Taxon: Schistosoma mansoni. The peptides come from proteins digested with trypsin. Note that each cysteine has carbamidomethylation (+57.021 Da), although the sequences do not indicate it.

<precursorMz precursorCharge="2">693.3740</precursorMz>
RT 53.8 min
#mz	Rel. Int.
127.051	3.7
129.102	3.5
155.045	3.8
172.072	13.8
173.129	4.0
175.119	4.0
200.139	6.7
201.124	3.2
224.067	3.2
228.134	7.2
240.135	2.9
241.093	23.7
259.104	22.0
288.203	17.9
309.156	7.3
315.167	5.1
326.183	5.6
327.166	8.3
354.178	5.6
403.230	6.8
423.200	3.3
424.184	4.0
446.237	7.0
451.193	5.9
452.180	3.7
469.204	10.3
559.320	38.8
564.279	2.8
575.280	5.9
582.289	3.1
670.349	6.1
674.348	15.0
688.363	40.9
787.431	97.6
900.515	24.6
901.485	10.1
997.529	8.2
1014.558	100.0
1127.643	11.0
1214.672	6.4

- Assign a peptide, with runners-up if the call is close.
  GNSINIVEGVDRI
Posterior probability: 99%

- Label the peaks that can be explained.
  1014.558,y9
787.431,y7
688.363,y6
559.320,y5
900.515,y8
241.093,b3-H2O
259.104,b3
288.203,y2
172.072,b2
1127.643,y10
469.204,b5-NH3
997.529,y9-NH3
228.134,internal IN
403.230,y3
200.139,internal IN-CO
1214.672,y11
670.349,y6-H2O
354.178,b4-H2O
315.167,internal NSI
173.129,internal SI-CO
155.045,b2-NH3
201.124,internal SI
582.289,b6-NH3

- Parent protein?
  Small nuclear ribonucleoprotein G (G4VI89), residues 64 to 76.

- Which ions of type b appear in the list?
  b2 and b3.

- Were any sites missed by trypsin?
  The peptide has 1, after R12.

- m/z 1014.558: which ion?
  The identity of the m/z 1014.558 peak is y9: the last 9 residues (NIVEGVDRI), charge 1+.